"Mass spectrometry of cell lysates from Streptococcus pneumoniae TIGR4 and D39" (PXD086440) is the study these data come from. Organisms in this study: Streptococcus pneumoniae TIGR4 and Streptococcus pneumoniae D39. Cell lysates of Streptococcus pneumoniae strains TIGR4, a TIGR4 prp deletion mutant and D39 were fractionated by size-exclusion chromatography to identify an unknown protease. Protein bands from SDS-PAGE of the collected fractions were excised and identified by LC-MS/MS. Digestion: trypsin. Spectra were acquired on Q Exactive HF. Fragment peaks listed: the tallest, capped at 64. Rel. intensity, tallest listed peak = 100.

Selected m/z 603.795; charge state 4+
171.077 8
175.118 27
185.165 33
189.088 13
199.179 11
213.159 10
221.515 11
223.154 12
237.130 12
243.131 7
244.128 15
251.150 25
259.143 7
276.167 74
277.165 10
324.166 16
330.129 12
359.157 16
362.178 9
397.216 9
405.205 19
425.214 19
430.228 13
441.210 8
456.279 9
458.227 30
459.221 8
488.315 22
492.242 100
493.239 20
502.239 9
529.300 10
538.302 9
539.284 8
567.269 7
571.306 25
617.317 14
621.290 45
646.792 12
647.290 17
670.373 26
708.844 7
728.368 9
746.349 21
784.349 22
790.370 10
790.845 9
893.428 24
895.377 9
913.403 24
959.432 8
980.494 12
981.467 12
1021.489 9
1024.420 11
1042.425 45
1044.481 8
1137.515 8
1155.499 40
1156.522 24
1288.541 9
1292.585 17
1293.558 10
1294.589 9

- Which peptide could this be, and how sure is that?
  {"LVKDDVYTSVHLEEYESETR": "99%"}

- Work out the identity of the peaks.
  171.077 -> int(TS-H2O) | 175.118 -> y1 | 185.165 -> a2 | 189.088 -> int(TS) | 213.159 -> b2 | 223.154 -> int(HL-CO) | 243.131 -> int(LE) | 244.128 -> int(KD) | 251.150 -> int(HL) | 259.143 -> y2-NH3 | 276.167 -> y2 | 324.166 -> int(SVH) | 330.129 -> int(DDV) | 359.157 -> int(KDD) | 405.205 -> y3 | 425.214 -> int(TSVH) | 456.279 -> b4 | 458.227 -> int(VKDD) | 492.242 -> y4 | 571.306 -> b5 | 621.290 -> y5 | 646.792 -> y10^2+ | 647.290 -> y10^2+ M+1 | 670.373 -> b6 | 784.349 -> y6 | 790.370 -> y13^2+ | 895.377 -> y7-H2O | 913.403 -> y7 | 1024.420 -> y8-H2O | 1042.425 -> y8 | 1137.515 -> y9-H2O | 1155.499 -> y9 | 1292.585 -> y10

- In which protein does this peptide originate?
  DNA-directed RNA polymerase subunit beta (rpoB, Q04IK6, Streptococcus pneumoniae), residues 777 to 796.

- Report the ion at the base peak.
  The peak at m/z 492.242 is assigned to y4, which represents the last 4 residues (SETR), charge 1+.

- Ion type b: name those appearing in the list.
  b2, b4, b5 and b6.